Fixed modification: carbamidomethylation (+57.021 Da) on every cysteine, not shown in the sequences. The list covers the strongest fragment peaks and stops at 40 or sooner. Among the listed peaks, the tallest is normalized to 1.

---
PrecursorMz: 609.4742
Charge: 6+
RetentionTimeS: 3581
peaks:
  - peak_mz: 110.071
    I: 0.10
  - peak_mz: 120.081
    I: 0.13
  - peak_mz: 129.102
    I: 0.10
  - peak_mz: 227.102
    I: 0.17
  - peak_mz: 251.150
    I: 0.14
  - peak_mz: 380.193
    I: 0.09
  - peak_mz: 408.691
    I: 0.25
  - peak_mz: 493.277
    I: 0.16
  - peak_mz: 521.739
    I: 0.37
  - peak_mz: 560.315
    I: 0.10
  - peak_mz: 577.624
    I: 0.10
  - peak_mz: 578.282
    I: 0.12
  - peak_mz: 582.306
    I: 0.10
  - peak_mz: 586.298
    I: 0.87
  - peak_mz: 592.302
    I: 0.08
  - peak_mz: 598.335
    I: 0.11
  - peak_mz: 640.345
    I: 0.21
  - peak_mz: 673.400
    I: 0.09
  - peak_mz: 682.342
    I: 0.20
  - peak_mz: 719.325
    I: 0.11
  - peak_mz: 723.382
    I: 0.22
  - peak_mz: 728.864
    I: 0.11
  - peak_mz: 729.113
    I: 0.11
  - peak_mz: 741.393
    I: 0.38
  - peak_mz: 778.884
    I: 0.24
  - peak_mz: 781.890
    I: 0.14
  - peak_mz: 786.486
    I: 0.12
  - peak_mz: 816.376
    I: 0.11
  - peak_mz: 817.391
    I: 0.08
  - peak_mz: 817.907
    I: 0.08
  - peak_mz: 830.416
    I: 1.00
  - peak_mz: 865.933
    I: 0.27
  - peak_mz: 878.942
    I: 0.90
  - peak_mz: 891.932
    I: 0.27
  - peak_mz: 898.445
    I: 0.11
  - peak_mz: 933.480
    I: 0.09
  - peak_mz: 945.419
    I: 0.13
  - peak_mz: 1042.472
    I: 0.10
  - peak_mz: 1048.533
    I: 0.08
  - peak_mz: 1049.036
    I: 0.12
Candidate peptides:
  HLEIFTPPGGGGHGGAAPELPPAQPRPDAGGDFYLR [90%]
Modified residues: none
Elemental formula: C165H243N47O48
Theoretical neutral mass: 3650.8019 Da
Bond coverage: 13 of 35
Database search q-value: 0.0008
From protein: Forkhead box protein K2 (FOXK2, Q01167)
Peak labels: 110.071 = imm(H) | 120.081 = imm(F) | 227.102 = int PE | 251.150 = b2 | 380.193 = b3 | 493.277 = b4 | 586.298 = y16^3+ | 598.335 = y4 | 640.345 = b5 | 682.342 = y12^2+ | 723.382 = b6-18 | 741.393 = b6 | 778.884 = b17^2+ | 781.890 = y14^2+ | 830.416 = y15^2+ | 878.942 = y16^2+ | 891.932 = b19^2+ | 898.445 = y8 | 1048.533 = y19^2+ | 1049.036 = y19^2+ isotope

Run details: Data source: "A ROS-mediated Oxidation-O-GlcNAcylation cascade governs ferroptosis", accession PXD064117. Sample source (organism): Homo sapiens. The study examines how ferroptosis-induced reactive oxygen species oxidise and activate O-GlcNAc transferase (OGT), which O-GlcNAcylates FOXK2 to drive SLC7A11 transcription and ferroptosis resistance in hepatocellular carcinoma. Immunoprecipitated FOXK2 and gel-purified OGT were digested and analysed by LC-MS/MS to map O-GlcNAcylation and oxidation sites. Sample conditions: material: immunoprecipitated FOXK2 protein; extract: FOXK2 immunoprecipitation, S-Trap digest. The proteins were cleaved with trypsin. Spectra were acquired by HCD fragmentation; the instrument was Orbitrap Fusion Lumos.